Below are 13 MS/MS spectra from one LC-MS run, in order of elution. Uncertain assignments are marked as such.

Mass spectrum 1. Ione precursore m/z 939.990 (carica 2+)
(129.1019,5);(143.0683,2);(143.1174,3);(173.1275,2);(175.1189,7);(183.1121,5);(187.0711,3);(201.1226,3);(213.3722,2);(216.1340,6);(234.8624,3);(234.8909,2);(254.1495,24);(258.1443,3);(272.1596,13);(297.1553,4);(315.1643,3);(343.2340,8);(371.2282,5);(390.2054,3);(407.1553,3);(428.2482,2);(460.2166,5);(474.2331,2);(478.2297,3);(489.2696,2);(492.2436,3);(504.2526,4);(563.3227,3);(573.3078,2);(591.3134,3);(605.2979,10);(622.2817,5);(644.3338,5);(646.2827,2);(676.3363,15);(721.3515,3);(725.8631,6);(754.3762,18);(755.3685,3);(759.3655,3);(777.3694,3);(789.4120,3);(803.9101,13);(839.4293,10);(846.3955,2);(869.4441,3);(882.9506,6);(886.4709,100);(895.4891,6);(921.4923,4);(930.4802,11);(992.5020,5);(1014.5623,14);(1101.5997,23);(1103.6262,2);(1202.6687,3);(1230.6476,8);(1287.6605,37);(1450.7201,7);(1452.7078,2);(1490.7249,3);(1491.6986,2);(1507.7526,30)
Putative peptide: LSAVGYGESKPIATNNTR selected as M+1
Confidence: firm, 99%
Calculated mass: 1876.9643 Da | Backbone bonds with an ion: 16 of 17 | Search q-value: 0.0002
Matched peaks: {"y1": 175.1189, "y3": 390.2054, "y4": 504.2526, "y5": 605.2979, "y6": 676.3363, "y7": 789.4120, "y8": 886.4709, "y9": 1014.5623, "y10": 1101.5997, "y11": 1230.6476, "y12": 1287.6605, "y12^2": 644.3338, "y13": 1450.7201, "y13^2": 725.8631, "y14": 1507.7526, "y14^2": 754.3762, "y15^2": 803.9101, "y16^2": 839.4293, "y17^2": 882.9506, "b2": 201.1226, "b3": 272.1596, "b4": 371.2282, "b5": 428.2482, "b6": 591.3134, "b8": 777.3694, "b10": 992.5020, "y8-NH3": 869.4441, "y14-NH3": 1490.7249, "b2-H2O": 183.1121, "b3-H2O": 254.1495, "b6-H2O": 573.3078, "b8-H2O": 759.3655, "b9-H2O": 846.3955, "a2": 173.1275, "a4": 343.2340, "prec-H2O^2": 930.4802, "int. GE": 187.0711, "int. SK": 216.1340, "int. SAV": 258.1443, "int. SAVG": 315.1643, "int. GYGE": 407.1553}

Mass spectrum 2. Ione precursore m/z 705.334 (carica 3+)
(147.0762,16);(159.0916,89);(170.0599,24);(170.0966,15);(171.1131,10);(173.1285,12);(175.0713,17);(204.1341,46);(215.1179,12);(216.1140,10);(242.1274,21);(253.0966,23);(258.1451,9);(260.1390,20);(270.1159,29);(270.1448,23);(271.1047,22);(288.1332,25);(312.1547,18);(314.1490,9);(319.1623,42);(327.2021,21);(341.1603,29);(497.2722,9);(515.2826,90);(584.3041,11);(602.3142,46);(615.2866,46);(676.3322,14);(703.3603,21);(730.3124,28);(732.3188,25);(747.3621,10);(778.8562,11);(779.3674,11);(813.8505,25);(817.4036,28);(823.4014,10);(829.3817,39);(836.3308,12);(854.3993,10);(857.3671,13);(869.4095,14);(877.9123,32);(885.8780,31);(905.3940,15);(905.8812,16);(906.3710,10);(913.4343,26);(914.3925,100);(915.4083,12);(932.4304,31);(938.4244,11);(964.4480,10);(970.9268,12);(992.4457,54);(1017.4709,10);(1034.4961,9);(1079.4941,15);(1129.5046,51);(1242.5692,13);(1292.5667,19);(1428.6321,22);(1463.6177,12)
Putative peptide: WTAPTKGEYFDNTSPVDGK selected as M+1
Confidence: firm, 99%
Calculated mass: 2111.9800 Da | Backbone bonds with an ion: 14 of 18 | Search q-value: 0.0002
Matched peaks: {"y2": 204.1341, "y3": 319.1623, "y5": 515.2826, "y5^2": 258.1451, "y6": 602.3142, "y7": 703.3603, "y8": 817.4036, "y9": 932.4304, "y10": 1079.4941, "y11": 1242.5692, "y13": 1428.6321, "y14^2": 778.8562, "y15^2": 829.3817, "y16^2": 877.9123, "y17^2": 913.4343, "b2": 288.1332, "b9": 1034.4961, "y5-H2O": 497.2722, "y6-H2O": 584.3041, "y9-NH3": 915.4083, "y16-NH3^2": 869.4095, "b3-H2O": 341.1603, "b8-NH3": 854.3993, "b9-NH3": 1017.4709, "a2": 260.1390, "int. TAP": 270.1448, "int. PVD": 312.1547, "int. PTK": 327.2021, "int. PTKGEY": 676.3322, "immonium W": 159.0916}

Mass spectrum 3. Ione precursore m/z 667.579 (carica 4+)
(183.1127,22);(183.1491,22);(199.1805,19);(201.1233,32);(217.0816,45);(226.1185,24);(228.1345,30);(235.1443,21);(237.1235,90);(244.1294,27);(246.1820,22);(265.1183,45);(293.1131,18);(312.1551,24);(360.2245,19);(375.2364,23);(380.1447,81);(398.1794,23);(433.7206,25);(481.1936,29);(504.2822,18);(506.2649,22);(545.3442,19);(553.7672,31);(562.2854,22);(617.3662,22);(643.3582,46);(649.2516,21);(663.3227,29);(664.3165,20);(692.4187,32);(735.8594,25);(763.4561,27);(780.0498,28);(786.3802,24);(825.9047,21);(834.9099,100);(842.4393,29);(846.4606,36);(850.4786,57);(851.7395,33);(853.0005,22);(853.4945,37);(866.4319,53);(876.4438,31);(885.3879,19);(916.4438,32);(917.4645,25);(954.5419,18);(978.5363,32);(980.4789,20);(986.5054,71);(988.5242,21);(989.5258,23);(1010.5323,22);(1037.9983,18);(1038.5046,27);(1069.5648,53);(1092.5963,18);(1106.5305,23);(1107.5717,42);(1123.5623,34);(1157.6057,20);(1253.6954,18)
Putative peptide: ISEYVN[Deamidated]KYPTAEFHGGQTPWNVK selected as M+1
Confidence: fair, 80%
Next best: ISEYVNKYPTAEFHGGQTPWNVK selected as M+2 (speculative, 10%)
A deamidated peptide is hard to tell from a heavier isotope of the unmodified one.
Matched peaks, assuming the first: {"y2": 246.1820, "y3": 360.2245, "y5": 643.3582, "y9": 986.5054, "y10": 1123.5623, "y10^2": 562.2854, "y13^2": 735.8594, "y14^2": 786.3802, "y15^2": 834.9099, "y16^2": 916.4438, "y18^2": 1037.9983, "y22^3": 851.7395, "b2": 201.1233, "y10-NH3": 1106.5305, "y10-NH3^2": 553.7672, "y15-H2O^2": 825.9047, "b2-H2O": 183.1127, "b3-H2O": 312.1551, "int. SEY": 380.1447, "int. PWN": 398.1794, "y18^2 iso1": 1038.5046}

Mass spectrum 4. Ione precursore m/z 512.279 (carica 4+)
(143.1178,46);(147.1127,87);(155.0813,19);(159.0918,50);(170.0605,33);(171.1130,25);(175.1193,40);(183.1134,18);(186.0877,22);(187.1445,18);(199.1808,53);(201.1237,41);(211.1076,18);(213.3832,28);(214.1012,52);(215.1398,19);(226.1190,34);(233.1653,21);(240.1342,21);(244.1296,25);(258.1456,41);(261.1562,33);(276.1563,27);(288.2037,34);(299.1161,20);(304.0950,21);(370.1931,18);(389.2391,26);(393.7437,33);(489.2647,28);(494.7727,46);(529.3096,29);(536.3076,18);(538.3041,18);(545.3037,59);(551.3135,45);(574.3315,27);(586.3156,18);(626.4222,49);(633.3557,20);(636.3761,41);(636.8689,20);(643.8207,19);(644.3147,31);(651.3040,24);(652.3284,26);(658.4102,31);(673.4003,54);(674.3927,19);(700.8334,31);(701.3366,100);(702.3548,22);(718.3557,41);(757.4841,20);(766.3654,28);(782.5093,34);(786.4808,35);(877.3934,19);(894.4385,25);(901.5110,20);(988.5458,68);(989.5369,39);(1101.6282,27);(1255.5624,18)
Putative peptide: VDKNANMGIISDIKQELR selected as M+2
Confidence: fair, 70%
Next best: VDKNANMGLISDIKQELR selected as M+2 (speculative, 30%)
Leucine and isoleucine cannot be told apart here.
Matched peaks, assuming the first: {"y1": 175.1193, "y2": 288.2037, "y4": 545.3037, "y5": 673.4003, "y6": 786.4808, "y6^2": 393.7437, "y7": 901.5110, "y8": 988.5458, "y8^2": 494.7727, "y9": 1101.6282, "y9^2": 551.3135, "y11^2": 636.3761}

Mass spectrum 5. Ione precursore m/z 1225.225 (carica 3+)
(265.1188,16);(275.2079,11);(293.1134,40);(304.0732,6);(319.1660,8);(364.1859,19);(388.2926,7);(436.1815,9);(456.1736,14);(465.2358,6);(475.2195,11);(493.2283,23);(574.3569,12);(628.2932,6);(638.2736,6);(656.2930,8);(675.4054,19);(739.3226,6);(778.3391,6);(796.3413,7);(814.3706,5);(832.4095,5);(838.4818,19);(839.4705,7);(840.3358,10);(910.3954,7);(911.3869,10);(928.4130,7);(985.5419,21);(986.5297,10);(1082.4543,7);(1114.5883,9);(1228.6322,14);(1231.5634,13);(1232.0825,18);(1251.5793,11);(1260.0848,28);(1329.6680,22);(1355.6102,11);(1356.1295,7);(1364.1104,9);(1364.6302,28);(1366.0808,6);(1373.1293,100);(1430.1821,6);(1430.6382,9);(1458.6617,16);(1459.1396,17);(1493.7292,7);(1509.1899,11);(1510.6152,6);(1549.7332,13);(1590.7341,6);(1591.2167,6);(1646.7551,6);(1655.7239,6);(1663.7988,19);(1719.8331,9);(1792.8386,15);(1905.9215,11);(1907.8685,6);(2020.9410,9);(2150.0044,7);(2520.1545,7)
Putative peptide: SIYEYTGNPEGPSQEDLENGYTNEFYTGEIKK selected as M+1
Confidence: firm, 99%
Calculated mass: 3671.6427 Da | Backbone bonds with an ion: 23 of 31 | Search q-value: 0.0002
Matched peaks: {"y2": 275.2079, "y3": 388.2926, "y5": 574.3569, "y6": 675.4054, "y7": 838.4818, "y8": 985.5419, "y9": 1114.5883, "y10": 1228.6322, "y11": 1329.6680, "y13": 1549.7332, "y14": 1663.7988, "y14^2": 832.4095, "y15": 1792.8386, "y16": 1905.9215, "y17": 2020.9410, "y18": 2150.0044, "y21^2": 1231.5634, "y22^2": 1260.0848, "y24^2": 1373.1293, "y26^2": 1458.6617, "y27^2": 1509.1899, "y28^2": 1590.7341, "b3": 364.1859, "b4": 493.2283, "b5": 656.2930, "b7": 814.3706, "b8": 928.4130, "y14-NH3": 1646.7551, "y22-NH3^2": 1251.5793, "y24-H2O^2": 1364.1104, "y24-NH3^2": 1364.6302, "b4-H2O": 475.2195, "b5-H2O": 638.2736, "b6-H2O": 739.3226, "b7-H2O": 796.3413, "b8-H2O": 910.3954, "b8-NH3": 911.3869, "a4": 465.2358, "int. YT": 265.1188, "int. YE": 293.1134, "int. YTGN": 436.1815}

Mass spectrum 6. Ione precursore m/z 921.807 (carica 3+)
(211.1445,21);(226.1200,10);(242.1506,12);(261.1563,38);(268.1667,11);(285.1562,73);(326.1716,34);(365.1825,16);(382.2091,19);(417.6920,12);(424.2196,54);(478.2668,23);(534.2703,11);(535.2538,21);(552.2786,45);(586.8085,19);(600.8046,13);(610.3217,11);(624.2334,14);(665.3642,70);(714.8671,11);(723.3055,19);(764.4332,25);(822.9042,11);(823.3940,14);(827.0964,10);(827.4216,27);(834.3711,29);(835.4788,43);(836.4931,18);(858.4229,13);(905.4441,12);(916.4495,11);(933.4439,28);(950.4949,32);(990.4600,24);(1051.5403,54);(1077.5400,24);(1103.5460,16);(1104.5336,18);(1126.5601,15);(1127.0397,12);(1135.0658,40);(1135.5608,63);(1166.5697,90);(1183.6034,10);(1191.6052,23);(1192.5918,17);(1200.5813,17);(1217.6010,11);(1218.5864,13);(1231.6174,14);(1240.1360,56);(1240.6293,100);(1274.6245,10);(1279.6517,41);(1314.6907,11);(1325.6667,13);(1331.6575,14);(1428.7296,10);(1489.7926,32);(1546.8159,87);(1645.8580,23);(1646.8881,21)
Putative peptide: IGNPLDE[Methyl]NNHVGPLIDTDAVLQYNK
Confidence: good, 85%
Next best: other (speculative, 15%)
Calculated mass: 2762.3875 Da | Backbone bonds with an ion: 17 of 24 | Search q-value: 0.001
Matched peaks: {"y2": 261.1563, "y3": 424.2196, "y4": 552.2786, "y5": 665.3642, "y6": 764.4332, "y7": 835.4788, "y8": 950.4949, "y9": 1051.5403, "y10": 1166.5697, "y11": 1279.6517, "y13": 1489.7926, "y14": 1546.8159, "y19^2": 1077.5400, "y20^2": 1135.0658, "y21^2": 1191.6052, "y22^2": 1240.1360, "y24^2": 1325.6667, "b3": 285.1562, "b4": 382.2091, "b6": 610.3217, "b11": 1217.6010, "b12": 1274.6245, "y4-H2O": 534.2703, "y4-NH3": 535.2538, "y20-NH3^2": 1126.5601, "y22-NH3^2": 1231.6174, "b4-NH3": 365.1825, "b5-NH3": 478.2668, "b11-NH3": 1200.5813, "int. PL": 211.1445, "int. LQ": 242.1506, "int. GPL": 268.1667, "int. PLD": 326.1716, "y20^2 iso1": 1135.5608, "y22^2 iso1": 1240.6293}

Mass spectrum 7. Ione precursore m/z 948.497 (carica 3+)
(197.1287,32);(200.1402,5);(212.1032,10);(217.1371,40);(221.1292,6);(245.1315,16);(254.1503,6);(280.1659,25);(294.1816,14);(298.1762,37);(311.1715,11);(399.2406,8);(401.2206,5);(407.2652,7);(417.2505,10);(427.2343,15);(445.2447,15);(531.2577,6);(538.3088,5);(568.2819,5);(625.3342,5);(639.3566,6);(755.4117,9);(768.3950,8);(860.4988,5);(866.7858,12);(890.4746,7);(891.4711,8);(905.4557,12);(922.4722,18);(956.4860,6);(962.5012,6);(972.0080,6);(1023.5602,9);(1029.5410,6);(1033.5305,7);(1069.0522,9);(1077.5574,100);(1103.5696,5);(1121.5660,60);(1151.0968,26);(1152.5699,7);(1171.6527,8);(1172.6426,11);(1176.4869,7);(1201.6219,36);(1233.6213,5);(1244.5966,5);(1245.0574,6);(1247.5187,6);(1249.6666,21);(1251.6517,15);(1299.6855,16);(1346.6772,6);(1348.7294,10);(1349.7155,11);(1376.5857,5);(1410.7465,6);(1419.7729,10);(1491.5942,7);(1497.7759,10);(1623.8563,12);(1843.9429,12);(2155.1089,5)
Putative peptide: IMPVTFPNVGYGFAVKPQQETMLFK selected as M+1
Confidence: firm, 99%
Calculated mass: 2841.4598 Da | Backbone bonds with an ion: 16 of 24 | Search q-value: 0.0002
Matched peaks: {"y2": 294.1816, "y3": 407.2652, "y4": 538.3088, "y5": 639.3566, "y6": 768.3950, "y9": 1121.5660, "y10": 1249.6666, "y10^2": 625.3342, "y11": 1348.7294, "y12": 1419.7729, "y14": 1623.8563, "y16": 1843.9429, "y16^2": 922.4722, "y17^2": 972.0080, "y19^2": 1077.5574, "y20^2": 1151.0968, "y21^2": 1201.6219, "y23^2": 1299.6855, "y23^3": 866.7858, "b2": 245.1315, "y5-H2O^2": 311.1715, "y9-H2O": 1103.5696, "y19-NH3^2": 1069.0522, "b19-NH3^2": 1029.5410, "a2": 217.1371, "int. PV": 197.1287, "int. PN": 212.1032, "int. PVT-H2O": 280.1659, "int. PVT": 298.1762, "int. PVTF": 445.2447, "int. PNVGY": 531.2577}

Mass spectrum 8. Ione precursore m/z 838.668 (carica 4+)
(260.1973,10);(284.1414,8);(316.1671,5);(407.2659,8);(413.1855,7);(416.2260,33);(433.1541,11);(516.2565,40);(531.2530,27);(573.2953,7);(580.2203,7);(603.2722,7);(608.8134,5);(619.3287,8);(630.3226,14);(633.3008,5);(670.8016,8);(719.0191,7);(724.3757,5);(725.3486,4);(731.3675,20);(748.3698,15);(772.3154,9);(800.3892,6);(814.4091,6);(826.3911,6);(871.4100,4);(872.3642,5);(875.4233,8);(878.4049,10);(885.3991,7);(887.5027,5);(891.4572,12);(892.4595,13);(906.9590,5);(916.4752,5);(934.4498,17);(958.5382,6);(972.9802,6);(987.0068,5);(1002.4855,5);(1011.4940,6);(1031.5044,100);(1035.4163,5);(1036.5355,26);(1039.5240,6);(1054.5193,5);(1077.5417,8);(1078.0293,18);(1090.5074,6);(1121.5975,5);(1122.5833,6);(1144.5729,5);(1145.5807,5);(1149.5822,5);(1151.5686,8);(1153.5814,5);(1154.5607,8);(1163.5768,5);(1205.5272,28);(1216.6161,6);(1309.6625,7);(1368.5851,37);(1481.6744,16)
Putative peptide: VLNDKFGIEEALMTTVHATTATQM[Oxidation]TVDGPSR selected as M+2
Confidence: good, 85%
Next best: other (speculative, 15%)
Calculated mass: 3348.6330 Da | Backbone bonds with an ion: 8 of 30 | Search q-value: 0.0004
Matched peaks: {"y4": 416.2260, "y5": 531.2530, "y6": 630.3226, "y7": 731.3675, "y8": 878.4049, "b8": 887.5027, "b10": 1145.5807, "b10^2": 573.2953, "b11": 1216.6161, "b11^2": 608.8134, "y8-CH4SO": 814.4091, "b20-H2O^2": 1077.5417, "b20-NH3^2": 1078.0293, "b22-H2O^2": 1163.5768, "int. ALM": 316.1671}

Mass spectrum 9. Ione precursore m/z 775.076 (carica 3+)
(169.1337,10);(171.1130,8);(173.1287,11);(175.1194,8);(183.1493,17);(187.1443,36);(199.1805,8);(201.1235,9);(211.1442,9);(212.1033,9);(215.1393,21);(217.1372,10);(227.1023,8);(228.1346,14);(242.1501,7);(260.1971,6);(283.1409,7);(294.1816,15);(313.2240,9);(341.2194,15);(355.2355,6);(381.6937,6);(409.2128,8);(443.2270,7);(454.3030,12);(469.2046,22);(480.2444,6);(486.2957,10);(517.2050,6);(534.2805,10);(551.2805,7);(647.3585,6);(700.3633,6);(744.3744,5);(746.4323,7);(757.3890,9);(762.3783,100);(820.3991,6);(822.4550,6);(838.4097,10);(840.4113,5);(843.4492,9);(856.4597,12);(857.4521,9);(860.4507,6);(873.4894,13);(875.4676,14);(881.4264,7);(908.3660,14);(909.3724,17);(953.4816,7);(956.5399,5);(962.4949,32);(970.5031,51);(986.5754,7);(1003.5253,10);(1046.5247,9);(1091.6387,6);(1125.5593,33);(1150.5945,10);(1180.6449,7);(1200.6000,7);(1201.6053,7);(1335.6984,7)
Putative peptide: VGALIM[Oxidation]DGVNPLYSLPNAADFK selected as M+2
Confidence: tentative, 60%
Next best: VGALIMDGVNP[Oxidation]LYSLPNAADFK selected as M+2 (speculative, 30%); other (speculative, 10%)
The peaks do not settle the modification site.
Matched peaks, assuming the first: {"y2": 294.1816, "y3": 409.2128, "y4": 480.2444, "y5": 551.2805, "y7": 762.3783, "y7^2": 381.6937, "y8": 875.4676, "y9": 962.4949, "y10": 1125.5593, "y12": 1335.6984, "b3": 228.1346, "b4": 341.2194, "b5": 454.3030, "y7-H2O": 744.3744, "y8-H2O": 857.4521, "a4": 313.2240, "int. GAL": 242.1501, "int. PNA": 283.1409, "int. GALI": 355.2355, "int. PNAAD": 469.2046}

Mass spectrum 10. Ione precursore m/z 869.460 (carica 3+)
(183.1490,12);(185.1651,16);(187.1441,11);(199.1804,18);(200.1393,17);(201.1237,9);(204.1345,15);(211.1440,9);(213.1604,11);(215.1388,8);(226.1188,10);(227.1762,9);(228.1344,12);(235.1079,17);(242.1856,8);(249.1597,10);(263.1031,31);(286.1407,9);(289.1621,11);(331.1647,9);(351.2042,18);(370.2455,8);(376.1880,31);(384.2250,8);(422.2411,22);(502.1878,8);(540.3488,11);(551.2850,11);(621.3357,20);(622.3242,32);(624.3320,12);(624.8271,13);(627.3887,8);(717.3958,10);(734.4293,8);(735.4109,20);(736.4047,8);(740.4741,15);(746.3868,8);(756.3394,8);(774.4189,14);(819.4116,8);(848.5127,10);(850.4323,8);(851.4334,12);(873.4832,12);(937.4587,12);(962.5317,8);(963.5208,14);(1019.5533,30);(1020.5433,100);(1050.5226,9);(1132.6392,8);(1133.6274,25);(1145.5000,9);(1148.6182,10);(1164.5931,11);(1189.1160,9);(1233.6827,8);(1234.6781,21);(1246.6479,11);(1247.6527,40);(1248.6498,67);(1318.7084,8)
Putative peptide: IKQVASISANNDETIGDLIAQ[Deamidated]AFGK selected as M+2
Confidence: fair, 65%
Next best: IKQVASISANN[Deamidated]DETIGDLIAQAFGK selected as M+2 (speculative, 10%); IKQVASISAN[Deamidated]NDETIGDLIAQAFGK selected as M+2 (speculative, 5%); IKQVASISANNDETIGDLIAQAFGK selected as M+3 (speculative, 5%)
A deamidated peptide is hard to tell from a heavier isotope of the unmodified one.
Matched peaks, assuming the first: {"y2": 204.1345, "y3": 351.2042, "y4": 422.2411, "y5": 551.2850, "y6": 622.3242, "y7": 735.4109, "y9": 963.5208, "y10": 1020.5433, "y11": 1133.6274, "y12": 1234.6781, "b2": 242.1856, "b3": 370.2455, "b5": 540.3488, "b6": 627.3887, "b7": 740.4741, "b12^2": 621.3357, "int. IGD": 286.1407}

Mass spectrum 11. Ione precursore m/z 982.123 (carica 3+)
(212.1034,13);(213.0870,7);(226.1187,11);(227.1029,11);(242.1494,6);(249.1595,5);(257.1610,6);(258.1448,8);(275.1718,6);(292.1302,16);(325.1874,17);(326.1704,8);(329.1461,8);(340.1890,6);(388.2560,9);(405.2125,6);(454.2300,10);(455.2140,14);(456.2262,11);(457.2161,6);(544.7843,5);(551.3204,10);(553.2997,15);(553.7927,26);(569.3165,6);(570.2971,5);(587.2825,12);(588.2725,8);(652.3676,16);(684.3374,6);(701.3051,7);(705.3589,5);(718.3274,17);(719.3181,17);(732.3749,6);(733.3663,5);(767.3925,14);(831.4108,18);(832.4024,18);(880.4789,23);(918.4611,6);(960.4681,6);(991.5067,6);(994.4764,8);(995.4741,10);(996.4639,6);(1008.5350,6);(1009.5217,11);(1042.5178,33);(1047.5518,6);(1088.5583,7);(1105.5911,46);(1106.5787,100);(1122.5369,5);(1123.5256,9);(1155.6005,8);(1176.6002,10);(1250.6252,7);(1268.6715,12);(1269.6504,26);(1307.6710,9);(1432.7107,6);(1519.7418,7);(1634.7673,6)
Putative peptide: FDPNLMLYQWDSYYPQ[Deamidated]LDTYLQK selected as M+2
Confidence: good, 90%
Calculated mass: 2941.3520 Da | Backbone bonds with an ion: 17 of 22
Matched peaks: {"y2": 275.1718, "y3": 388.2560, "y4": 551.3204, "y5": 652.3676, "y6": 767.3925, "y7": 880.4789, "y8": 1009.5217, "y9": 1106.5787, "y9^2": 553.7927, "y10": 1269.6504, "y11": 1432.7107, "y12": 1519.7418, "y13": 1634.7673, "b5": 587.2825, "b6": 718.3274, "b7": 831.4108, "b8": 994.4764, "b9": 1122.5369, "y2-H2O": 257.1610, "y2-NH3": 258.1448, "y8-H2O": 991.5067, "y9-H2O": 1088.5583, "y9-H2O^2": 544.7843, "b6-NH3": 701.3051, "int. PN": 212.1034, "int. DP": 213.0870, "int. PQ[Deamidated]": 227.1029, "int. LQ": 242.1494, "int. YQ": 292.1302, "int. PNL": 325.1874, "int. PQ[Deamidated]L": 340.1890, "int. LYQ": 405.2125, "int. PQ[Deamidated]LD": 455.2140, "int. PNLM": 456.2262, "int. PNLML": 569.3165, "int. PNLMLY": 732.3749, "b8 iso1": 995.4741}

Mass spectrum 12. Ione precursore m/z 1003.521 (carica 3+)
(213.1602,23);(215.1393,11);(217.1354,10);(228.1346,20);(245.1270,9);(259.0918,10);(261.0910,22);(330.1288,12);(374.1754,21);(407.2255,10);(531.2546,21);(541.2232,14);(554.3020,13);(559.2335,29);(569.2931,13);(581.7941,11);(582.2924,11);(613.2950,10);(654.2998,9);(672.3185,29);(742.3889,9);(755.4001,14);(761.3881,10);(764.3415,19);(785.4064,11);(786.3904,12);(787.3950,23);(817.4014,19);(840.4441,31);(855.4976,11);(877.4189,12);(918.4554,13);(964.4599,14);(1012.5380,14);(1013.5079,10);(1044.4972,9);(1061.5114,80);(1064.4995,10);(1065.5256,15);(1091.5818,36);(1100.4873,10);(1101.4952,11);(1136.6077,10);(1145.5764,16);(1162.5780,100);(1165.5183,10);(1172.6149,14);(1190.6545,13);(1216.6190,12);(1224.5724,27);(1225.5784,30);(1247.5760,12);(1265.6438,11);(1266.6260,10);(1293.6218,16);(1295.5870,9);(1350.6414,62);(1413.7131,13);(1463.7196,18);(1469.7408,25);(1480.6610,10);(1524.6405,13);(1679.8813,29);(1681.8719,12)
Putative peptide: SAEEAAILNISSGLGLIGM[Oxidation]PFYSVYASTK selected as M+3
Confidence: good, 90%
Calculated mass: 3004.5103 Da | Backbone bonds with an ion: 10 of 28 | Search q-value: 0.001
Matched peaks: {"y5": 569.2931, "y7": 755.4001, "y8": 918.4554, "y9": 1065.5256, "y10": 1162.5780, "y10^2": 581.7941, "b6": 559.2335, "b7": 672.3185, "b8": 785.4064, "b10": 1012.5380, "b15": 1413.7131, "b6-H2O": 541.2232, "b7-H2O": 654.2998, "b18-NH3": 1679.8813, "int. GLG": 228.1346, "int. AEE": 330.1288, "y10^2 iso1": 582.2924}

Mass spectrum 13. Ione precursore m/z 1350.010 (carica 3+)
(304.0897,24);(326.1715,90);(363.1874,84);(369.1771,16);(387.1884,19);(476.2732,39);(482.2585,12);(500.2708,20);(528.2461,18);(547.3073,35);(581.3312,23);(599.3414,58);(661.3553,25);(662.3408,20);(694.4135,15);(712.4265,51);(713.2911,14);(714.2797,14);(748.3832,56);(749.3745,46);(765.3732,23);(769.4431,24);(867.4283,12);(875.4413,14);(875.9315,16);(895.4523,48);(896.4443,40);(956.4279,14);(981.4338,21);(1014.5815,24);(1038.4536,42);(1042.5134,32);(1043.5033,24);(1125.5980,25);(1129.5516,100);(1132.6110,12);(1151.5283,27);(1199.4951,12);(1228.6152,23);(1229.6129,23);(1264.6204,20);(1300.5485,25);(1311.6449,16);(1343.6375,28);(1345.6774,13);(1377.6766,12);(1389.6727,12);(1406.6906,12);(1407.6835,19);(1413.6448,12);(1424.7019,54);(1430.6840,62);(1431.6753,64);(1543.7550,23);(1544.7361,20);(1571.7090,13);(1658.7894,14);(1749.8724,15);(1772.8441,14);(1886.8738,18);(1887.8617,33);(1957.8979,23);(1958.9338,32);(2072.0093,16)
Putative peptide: IVLGSEIGPSGDANNPLDILLADNN[Deamidated]LSDVSFFSNAIDTK selected as M+1
Confidence: fair, 75%
Next best: IVLGSEIGPSGDANNPLDILLADN[Deamidated]NLSDVSFFSNAIDTK selected as M+1 (speculative, 10%); IVLGSEIGPSGDANNPLDILLADNNLSDVSFFSNAIDTK selected as M+2 (speculative, 5%)
A deamidated peptide is hard to tell from a heavier isotope of the unmodified one.
Matched peaks, assuming the first: {"y3": 363.1874, "y4": 476.2732, "y5": 547.3073, "y6": 661.3553, "y7": 748.3832, "y8": 895.4523, "y9": 1042.5134, "y10": 1129.5516, "y11": 1228.6152, "y12": 1343.6375, "y13": 1430.6840, "y14": 1543.7550, "y15": 1658.7894, "y16": 1772.8441, "y17": 1887.8617, "y18": 1958.9338, "y19": 2072.0093, "b6": 599.3414, "b7": 712.4265, "b8": 769.4431, "b12": 1125.5980, "b15": 1424.7019, "b18": 1749.8724, "y13-NH3": 1413.6448, "b6-H2O": 581.3312, "b7-H2O": 694.4135, "b15-H2O": 1406.6906, "b15-NH3": 1407.6835, "int. PLD": 326.1715, "int. LGSE": 387.1884, "y11 iso1": 1229.6129, "y13 iso1": 1431.6753}

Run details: Source organism: Maribacter sp. MAR_2009_72. Conditions of this sample: strain: MAR_2009_72 (DSM 29384); material: cells; medium: HaHa_100V with 0.3 g/L casamino acids; treatment: galactose; dose: 2 g/L; time: harvest at OD600 0.25. The peptides result from digestion with trypsin. Precursors were fragmented using HCD; instrument: Q Exactive HF.